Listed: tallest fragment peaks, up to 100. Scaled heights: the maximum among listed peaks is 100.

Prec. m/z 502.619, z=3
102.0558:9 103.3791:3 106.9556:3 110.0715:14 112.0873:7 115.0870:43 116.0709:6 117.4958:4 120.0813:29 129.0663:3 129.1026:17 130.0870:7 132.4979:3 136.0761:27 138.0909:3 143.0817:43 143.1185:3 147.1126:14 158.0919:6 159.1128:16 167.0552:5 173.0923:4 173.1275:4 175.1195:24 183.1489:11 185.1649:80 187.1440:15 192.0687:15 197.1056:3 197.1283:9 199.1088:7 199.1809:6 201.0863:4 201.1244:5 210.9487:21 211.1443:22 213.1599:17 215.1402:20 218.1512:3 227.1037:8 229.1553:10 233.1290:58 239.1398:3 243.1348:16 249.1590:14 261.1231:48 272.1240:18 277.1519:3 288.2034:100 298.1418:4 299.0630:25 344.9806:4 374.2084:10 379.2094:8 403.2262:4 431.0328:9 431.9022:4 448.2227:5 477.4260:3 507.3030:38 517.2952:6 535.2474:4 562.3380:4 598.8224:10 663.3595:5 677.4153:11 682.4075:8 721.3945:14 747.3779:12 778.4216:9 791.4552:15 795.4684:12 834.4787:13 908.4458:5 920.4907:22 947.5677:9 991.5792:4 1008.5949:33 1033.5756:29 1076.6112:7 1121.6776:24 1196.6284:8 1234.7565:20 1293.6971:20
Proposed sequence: VLPYLENGIGFRK - secure
Molecular formula: C71H112N18O18; Bonds covered: 8 of 12; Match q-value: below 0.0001; Protein: DNA-directed RNA polymerase subunit beta (rpoB, P37870); Measured neutral mass: 1504.835 Da; Stretches of unproven order: V1-L2, G8-I9, G10-R12
Ions assigned: imm E = 102.0558, imm R-NH3 = 112.0873, imm F = 120.0813, y1-H2O = 129.1026, y1-NH3 = 130.0870, imm Y = 136.0761, y1 = 147.1126, a2 = 185.1649, b2 = 213.1599, internal LPY = 374.2084, y11+++ = 431.9022, y4 = 507.3030, y9++ = 517.2952, y10++ = 598.8224, y6 = 677.4153, y7 = 791.4552, y8 = 920.4907, y9 = 1033.5756, y10 = 1196.6284, y11 = 1293.6971

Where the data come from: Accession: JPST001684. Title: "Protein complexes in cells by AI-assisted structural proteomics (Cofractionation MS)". Source organism: Bacillus subtilis subsp. subtilis str. 168. Recorded for this sample: strain: 168. Peptides were produced with trypsin as the protease. Data acquired on Q Exactive.